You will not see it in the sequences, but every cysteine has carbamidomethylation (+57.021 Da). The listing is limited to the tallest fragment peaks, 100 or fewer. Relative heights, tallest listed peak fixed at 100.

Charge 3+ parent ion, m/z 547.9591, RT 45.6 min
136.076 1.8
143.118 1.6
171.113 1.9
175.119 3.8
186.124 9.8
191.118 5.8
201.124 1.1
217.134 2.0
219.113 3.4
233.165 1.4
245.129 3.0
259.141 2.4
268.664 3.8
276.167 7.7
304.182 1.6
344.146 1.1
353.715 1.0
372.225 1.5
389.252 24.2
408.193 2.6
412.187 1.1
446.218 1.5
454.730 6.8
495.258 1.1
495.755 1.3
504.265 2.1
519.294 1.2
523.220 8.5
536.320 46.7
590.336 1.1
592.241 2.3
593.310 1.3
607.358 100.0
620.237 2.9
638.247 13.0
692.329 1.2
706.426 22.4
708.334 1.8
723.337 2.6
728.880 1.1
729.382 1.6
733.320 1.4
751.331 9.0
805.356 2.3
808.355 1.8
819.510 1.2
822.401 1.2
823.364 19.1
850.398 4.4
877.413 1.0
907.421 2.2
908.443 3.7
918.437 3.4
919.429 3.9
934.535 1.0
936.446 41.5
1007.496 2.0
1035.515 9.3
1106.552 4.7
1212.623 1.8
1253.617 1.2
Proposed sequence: GKPFYDDLVAFLTR (99%)
Molecular formula: C78H116N18O21 | Calculated monoisotopic mass: 1640.8562 Da | Precursor error: -0.5 ppm | Share of listed intensity explained: 90% | Bond coverage: 11 of 13 | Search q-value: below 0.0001 | Protein match: Nucleoside diphosphate kinase (ndk, A0A0D8FYY3) | Protein positions: 54-67
Interpreted peaks: 175.119 y1, 276.167 y2, 389.252 y3, 536.320 y4, 268.664 y4^2+, 607.358 y5, 304.182 y5^2+, 706.426 y6, 353.715 y6^2+, 819.510 y7, 934.535 y8, 1212.623 y10, 728.880 y12^2+, 186.124 b2, 593.310 b5, 708.334 b6, 823.364 b7, 412.187 b7^2+, 936.446 b8, 1035.515 b9, 1106.552 b10, 1253.617 b11, 259.141 y2-NH3, 372.225 y3-NH3, 519.294 y4-NH3, 590.336 y5-NH3, 805.356 b7-H2O, 918.437 b8-H2O, 919.429 b8-NH3, 143.118 int. VA-CO, 171.113 int. VA, 191.118 int. AF-CO, 217.134 int. PF-CO, 219.113 int. AF, 245.129 int. PF, 344.146 int. DDL, 408.193 int. PFY, 523.220 int. PFYD, 638.247 int. PFYDD, 751.331 int. PFYDDL, 136.076 imm. Y, 729.382 y12^2+ 13C

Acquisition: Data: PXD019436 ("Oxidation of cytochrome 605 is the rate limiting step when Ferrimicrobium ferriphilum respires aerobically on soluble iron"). Sample source (organism): Ferrimicrobium acidiphilum DSM 19497. Sample conditions: strain: DSM 19497; material: cells. The proteins were cleaved with trypsin. Mass spectrometer: Orbitrap Fusion. Fragmentation method: HCD.